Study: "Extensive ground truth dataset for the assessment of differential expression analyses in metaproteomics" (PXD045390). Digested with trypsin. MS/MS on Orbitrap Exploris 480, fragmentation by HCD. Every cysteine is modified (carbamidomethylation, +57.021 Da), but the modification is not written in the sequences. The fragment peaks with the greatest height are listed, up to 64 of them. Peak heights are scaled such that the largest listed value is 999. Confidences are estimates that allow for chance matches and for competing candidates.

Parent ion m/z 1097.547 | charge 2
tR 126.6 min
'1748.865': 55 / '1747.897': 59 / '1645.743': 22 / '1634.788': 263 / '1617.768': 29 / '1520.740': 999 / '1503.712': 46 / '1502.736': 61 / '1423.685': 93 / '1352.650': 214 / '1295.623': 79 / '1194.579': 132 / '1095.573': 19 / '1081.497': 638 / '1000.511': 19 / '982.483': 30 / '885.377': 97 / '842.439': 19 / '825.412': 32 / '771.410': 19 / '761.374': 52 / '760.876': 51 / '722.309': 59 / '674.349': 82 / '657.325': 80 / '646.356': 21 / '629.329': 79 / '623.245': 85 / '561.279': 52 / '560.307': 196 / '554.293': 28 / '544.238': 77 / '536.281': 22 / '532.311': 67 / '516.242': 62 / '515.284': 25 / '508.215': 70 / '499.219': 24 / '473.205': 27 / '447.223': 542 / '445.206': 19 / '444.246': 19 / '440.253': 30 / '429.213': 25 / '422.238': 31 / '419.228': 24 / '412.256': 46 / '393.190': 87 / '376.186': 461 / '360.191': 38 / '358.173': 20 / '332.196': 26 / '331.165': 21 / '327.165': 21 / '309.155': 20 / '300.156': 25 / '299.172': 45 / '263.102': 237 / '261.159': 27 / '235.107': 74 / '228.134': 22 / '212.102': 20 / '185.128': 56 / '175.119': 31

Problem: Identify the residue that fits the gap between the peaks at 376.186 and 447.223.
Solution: The gap is 71.037, which matches alanine (A), residue mass 71.037.

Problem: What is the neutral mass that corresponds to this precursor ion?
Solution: 2193.079 Da, calculated as (m/z − 1.00728) × 2.

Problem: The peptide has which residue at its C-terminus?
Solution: The residue is arginine (R).

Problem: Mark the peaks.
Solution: 175.119 (y1 +R), 393.190 (y3 +SM), 508.215 (y4 +D), 623.245 (y5 +D), 722.309 (y6 +V), 885.377 (y7 +Y), 1081.497 (y9 +PV), 1194.579 (y10 +L), 1295.623 (y11 +T), 1352.650 (y12 +G), 1423.685 (y13 +A), 1520.740 (y14 +P), 760.876 (y14^2+), 1634.788 (y15 +N), 263.102 (b2 +DF), 376.186 (b3 +L), 447.223 (b4 +A), 560.307 (b5 +L), 674.349 (b6 +N), 771.410 (b7 +P), 842.439 (b8 +A), 1000.511 (b10 +GT), 1502.736 (y14-H2O), 1503.712 (y14-NH3), 1617.768 (y15-NH3), 358.173 (b3-H2O), 429.213 (b4-H2O), 657.325 (b6-NH3), 825.412 (b8-NH3), 1095.573 (b11-H2O), 235.107 (a2), 419.228 (a4), 532.311 (a5), 646.356 (a6), 185.128 (int(LA)), 212.102 (int(NP)), 228.134 (int(LN)), 261.159 (int(FL)), 299.172 (int(ALN)), 327.165 (int(PAGT)), 332.196 (int(FLA)), 360.191 (int(PVY)), 412.256 (int(LALN)), 440.253 (int(PAGTL)), 761.374 (y14^2+ isotope)

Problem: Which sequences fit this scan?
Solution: DFLALNPAGTLPVYVDDSMR
ID confidence: very high, 99%
Could also be: nothing close

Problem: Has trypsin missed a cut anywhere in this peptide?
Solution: None present.

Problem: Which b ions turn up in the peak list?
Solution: b2, b3, b4, b5, b6, b7, b8 and b10.

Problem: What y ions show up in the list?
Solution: y1, y3, y4, y5, y6, y7, y9, y10, y11, y12, y13, y14 and y15.

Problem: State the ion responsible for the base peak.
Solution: mz=1520.740; ion=y14; description=the last 14 residues (PAGTLPVYVDDSMR), charge 1+